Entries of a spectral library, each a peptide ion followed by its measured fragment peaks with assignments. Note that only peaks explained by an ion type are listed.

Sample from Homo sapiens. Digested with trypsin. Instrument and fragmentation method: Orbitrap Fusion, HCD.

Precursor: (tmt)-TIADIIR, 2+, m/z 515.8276
(112.087, 2.0) = imm R-17
(158.093, 6.0) = y1-17
(175.119, 45.1) = y1
(230.170, 14.8) = cleaved tag
(271.177, 9.8) = y2-17
(288.203, 3.1) = y2
(303.223, 2.8) = a1
(331.218, 8.8) = b1
(384.261, 1.8) = y3-17
(401.287, 63.0) = y3
(416.307, 1.7) = a2
(444.302, 6.5) = b2
(499.287, 1.7) = y4-17
(506.823, 9.4) = prec-18^2
(587.353, 5.5) = y5
(630.366, 100.0) = b4
(700.436, 8.5) = y6
(715.458, 2.5) = a5
(743.451, 38.2) = b5
(856.538, 11.2) = b6
Match confidence: highly likely

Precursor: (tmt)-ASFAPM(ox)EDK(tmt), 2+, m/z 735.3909
(230.170, 11.6) = cleaved tag
(273.212, 3.1) = a1
(301.207, 5.5) = b1
(360.241, 1.4) = a2
(376.275, 12.9) = y1
(388.239, 5.1) = b2
(491.302, 2.4) = y2
(507.313, 7.6) = a3
(535.308, 8.6) = b3
(578.351, 2.8) = a4
(606.345, 14.2) = b4
(620.347, 1.6) = y3
(703.390, 100.0) = prec-64^2
(726.386, 1.9) = prec-18^2
(800.436, 14.9) = y5-64
(864.434, 4.8) = y5
(871.474, 4.4) = y6-64
(915.474, 1.4) = b7-64
(935.472, 1.4) = y6
(1018.541, 1.9) = y7-64
(1030.505, 5.7) = b8-64
(1094.503, 1.8) = b8
(1105.573, 3.9) = y8-64
Match confidence: almost certain

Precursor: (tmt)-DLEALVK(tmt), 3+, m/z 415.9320
(102.055, 5.3) = imm E
(157.134, 2.7) = int AL-28
(185.128, 1.6) = int AL
(230.170, 14.4) = cleaved tag
(238.175, 1.9) = y2^2
(345.197, 15.4) = b1
(359.249, 2.0) = y1-17
(376.275, 100.0) = y1
(430.286, 7.1) = a2
(458.281, 25.3) = b2
(475.344, 84.8) = y2
(559.329, 13.1) = a3
(569.314, 1.2) = b3-18
(587.324, 97.8) = b3
(588.427, 9.7) = y3
(630.366, 15.8) = a4
(640.351, 2.5) = b4-18
(658.361, 92.8) = b4
(743.450, 4.6) = a5
(771.445, 15.8) = b5
Match confidence: almost certain

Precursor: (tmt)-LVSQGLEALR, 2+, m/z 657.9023
(175.119, 46.7) = y1
(230.170, 100.0) = cleaved tag
(315.259, 13.3) = a1
(343.254, 30.6) = b1
(714.435, 12.3) = b5
(873.483, 16.9) = y8
(956.566, 16.0) = b7
(972.550, 20.0) = y9
Match confidence: almost certain

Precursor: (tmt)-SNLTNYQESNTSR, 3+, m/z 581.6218
(136.076, 71.4) = imm Y
(175.119, 13.0) = y1
(230.170, 8.2) = cleaved tag
(262.151, 8.3) = y2
(292.129, 7.9) = int YQ
(363.199, 7.6) = y3
(402.186, 7.1) = y7-18^2
(431.245, 59.8) = b2
(477.242, 13.7) = y4
(516.334, 19.4) = a3
(544.330, 73.7) = b3
(564.274, 63.6) = y5
(627.367, 22.1) = b4-18
(645.378, 41.1) = b4
(675.307, 14.5) = y6-18
(693.317, 100.0) = y6
(731.427, 8.1) = a5
(741.407, 8.4) = b5-18
(759.421, 91.9) = b5
(803.364, 7.0) = y7-18
(804.350, 27.7) = y7-17
(821.376, 54.9) = y7
(922.486, 17.7) = b6
(984.439, 21.2) = y8
(1098.482, 14.6) = y9
Match confidence: almost certain

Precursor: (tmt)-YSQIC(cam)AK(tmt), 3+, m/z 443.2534
(133.043, 21.6) = imm C(cam)
(230.170, 21.3) = cleaved tag
(304.175, 4.3) = y3^2
(365.239, 5.0) = a1
(376.276, 48.4) = y1
(393.233, 18.0) = b1
(447.313, 73.2) = y2
(452.271, 3.0) = a2
(462.255, 9.8) = b2-18
(480.265, 31.3) = b2
(580.329, 26.2) = a3
(590.314, 15.3) = b3-18
(607.344, 70.6) = y3
(608.323, 100.0) = b3
(693.414, 7.1) = a4
(704.382, 3.7) = b4-17
(720.429, 4.2) = y4
(721.409, 18.6) = b4
Match confidence: almost certain